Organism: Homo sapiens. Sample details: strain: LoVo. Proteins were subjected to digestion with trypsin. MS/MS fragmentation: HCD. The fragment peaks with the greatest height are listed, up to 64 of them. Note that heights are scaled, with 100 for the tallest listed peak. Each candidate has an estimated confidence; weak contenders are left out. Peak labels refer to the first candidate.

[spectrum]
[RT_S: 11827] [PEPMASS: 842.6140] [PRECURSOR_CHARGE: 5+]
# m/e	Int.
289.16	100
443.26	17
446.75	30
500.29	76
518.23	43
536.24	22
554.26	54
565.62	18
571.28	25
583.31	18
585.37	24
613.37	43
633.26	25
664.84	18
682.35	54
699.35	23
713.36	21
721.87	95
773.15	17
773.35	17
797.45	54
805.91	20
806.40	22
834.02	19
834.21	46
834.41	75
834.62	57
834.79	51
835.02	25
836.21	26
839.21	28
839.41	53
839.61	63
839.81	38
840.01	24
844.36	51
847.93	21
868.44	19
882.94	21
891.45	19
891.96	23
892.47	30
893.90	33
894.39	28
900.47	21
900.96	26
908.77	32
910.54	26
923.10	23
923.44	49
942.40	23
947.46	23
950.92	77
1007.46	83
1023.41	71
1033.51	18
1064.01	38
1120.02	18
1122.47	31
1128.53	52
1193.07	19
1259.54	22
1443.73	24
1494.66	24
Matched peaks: 289.16 = y2, 446.75 = b8(2+), 518.23 = y4, 536.24 = b5-18, 554.26 = b5, 571.28 = b16(3+), 583.31 = b11(2+), 633.26 = y5, 664.84 = b12(2+), 682.35 = b6, 713.36 = b13-17(2+), 721.87 = b13(2+), 805.91 = b15(2+), 839.21 = prec-17(5+), 839.41 = prec-17(5+)+i, 839.61 = prec-17(5+)+2i, 839.81 = prec-17(5+)+3i, 844.36 = y14(2+), 847.93 = b16-17(2+), 882.94 = b17-18(2+), 891.96 = b17(2+), 893.90 = y15(2+), 923.10 = y24(3+), 942.40 = y16-17(2+), 950.92 = y16(2+), 1007.46 = y17(2+), 1023.41 = y8, 1033.51 = b19-17(2+), 1064.01 = y18(2+), 1120.02 = y19-17(2+), 1122.47 = y9, 1128.53 = y19(2+), 1259.54 = y10
Call: HDTSLKPISVSYNPATAK[Carbamyl]EIINVGHSFHVNFEDNDNR (very high)
Error: +0.6 ppm
Species: Homo sapiens
Residues whose order the peaks leave open: H1-L5, P7-I8, S9-S11, P14-A15, G24-F27, N30-E32, N34-D35, N36-R37